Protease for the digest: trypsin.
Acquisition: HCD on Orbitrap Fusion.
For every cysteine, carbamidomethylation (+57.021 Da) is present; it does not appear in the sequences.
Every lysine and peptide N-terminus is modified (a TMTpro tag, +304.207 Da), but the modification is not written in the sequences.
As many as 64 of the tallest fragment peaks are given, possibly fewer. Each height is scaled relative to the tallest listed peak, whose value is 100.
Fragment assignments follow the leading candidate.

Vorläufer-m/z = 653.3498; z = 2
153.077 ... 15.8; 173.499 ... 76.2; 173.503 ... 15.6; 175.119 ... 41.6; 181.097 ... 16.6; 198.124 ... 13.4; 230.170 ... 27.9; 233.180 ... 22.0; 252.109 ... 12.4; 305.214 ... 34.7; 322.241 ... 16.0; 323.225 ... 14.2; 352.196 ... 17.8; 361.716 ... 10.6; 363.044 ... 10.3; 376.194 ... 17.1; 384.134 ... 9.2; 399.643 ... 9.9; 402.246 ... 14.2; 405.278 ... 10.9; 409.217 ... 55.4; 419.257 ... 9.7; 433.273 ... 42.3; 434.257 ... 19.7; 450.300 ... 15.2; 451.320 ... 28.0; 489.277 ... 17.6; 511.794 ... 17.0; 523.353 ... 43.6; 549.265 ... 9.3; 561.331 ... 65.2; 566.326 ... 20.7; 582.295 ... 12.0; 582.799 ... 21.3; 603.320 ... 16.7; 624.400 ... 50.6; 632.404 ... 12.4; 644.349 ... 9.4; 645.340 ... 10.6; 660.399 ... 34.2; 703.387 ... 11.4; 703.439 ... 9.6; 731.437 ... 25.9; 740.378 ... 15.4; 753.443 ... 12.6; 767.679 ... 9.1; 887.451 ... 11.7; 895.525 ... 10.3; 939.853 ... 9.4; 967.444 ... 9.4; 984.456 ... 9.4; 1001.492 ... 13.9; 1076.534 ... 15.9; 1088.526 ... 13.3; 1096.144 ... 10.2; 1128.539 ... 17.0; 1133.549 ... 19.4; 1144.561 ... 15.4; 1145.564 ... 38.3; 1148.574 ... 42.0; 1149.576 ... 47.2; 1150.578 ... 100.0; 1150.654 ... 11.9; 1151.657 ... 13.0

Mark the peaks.
y1 +R at 175.119; y3 +SN at 376.194; y4 +I at 489.277; y5 +N at 603.320; y6 +H at 740.378; y7 +F at 887.451; b1 +N at 419.257; b2 +F at 566.326; b3 +H at 703.387; b4++ +N at 409.217; p-H2O++ at 644.349; tag ion at 305.214

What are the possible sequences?
NFHNISNR
Reliability: 0.98
Next best: -

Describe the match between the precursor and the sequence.
theoretical_mz=653.3528; error=-4.6 ppm.

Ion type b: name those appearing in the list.
b1, b2, b3 and b4.

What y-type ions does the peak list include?
y1, y3, y4, y5, y6 and y7.

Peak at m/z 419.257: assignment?
Ion b1 is the peak at m/z 419.257: the first residue (N), charge 1+.